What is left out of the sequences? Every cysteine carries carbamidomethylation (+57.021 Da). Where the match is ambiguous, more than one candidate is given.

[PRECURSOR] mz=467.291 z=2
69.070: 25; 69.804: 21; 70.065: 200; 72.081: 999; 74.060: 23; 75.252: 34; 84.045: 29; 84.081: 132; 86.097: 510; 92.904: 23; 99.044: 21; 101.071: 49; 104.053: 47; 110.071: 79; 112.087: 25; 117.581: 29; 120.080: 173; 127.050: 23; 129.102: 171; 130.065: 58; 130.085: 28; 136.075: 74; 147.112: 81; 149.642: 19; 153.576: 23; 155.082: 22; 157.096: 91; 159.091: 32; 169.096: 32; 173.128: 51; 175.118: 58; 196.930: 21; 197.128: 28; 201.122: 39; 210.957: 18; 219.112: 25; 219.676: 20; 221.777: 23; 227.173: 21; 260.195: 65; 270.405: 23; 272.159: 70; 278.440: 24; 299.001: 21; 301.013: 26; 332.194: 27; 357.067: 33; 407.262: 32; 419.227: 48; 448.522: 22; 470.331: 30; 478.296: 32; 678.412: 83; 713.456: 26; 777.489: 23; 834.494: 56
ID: VGVSLAFIK (prob. 99%)
Chemical formula: C45H76N10O11
Theoretical neutral mass: 932.5695 Da
Intensity explained: 68%
Bond coverage: 7 of 8
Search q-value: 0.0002
Protein's organism: Nitrospira moscoviensis
Neutral mass: 932.567 Da
Marked peaks: {"immonium V": 72.081, "immonium K-NH3": 84.081, "immonium L/I": 86.097, "immonium F": 120.080, "a2": 129.102, "y1-NH3": 130.085, "y1": 147.112, "b2": 157.096, "int SL-CO": 173.128, "int SL": 201.122, "int AF": 219.112, "y2": 260.195, "int SLA": 272.159, "int LAF": 332.194, "y3": 407.262, "int SLAF": 419.227, "y4": 478.296, "y6": 678.412, "y7": 777.489, "y8": 834.494}

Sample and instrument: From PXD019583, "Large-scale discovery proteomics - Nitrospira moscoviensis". Organism(s): Nitrospira moscoviensis. Sample details: run type: fraction series; strain: M-1; genome: NZ_CP011801.1; material: cells; medium: NOB mineral salts medium with nitrite; setting: membrane bioreactor, steady state; extract: soluble protein fraction, high pH reversed-phase fractionated; fraction: high pH fraction 6. Proteolysis was carried out with trypsin. Instrument for these spectra: Q Exactive.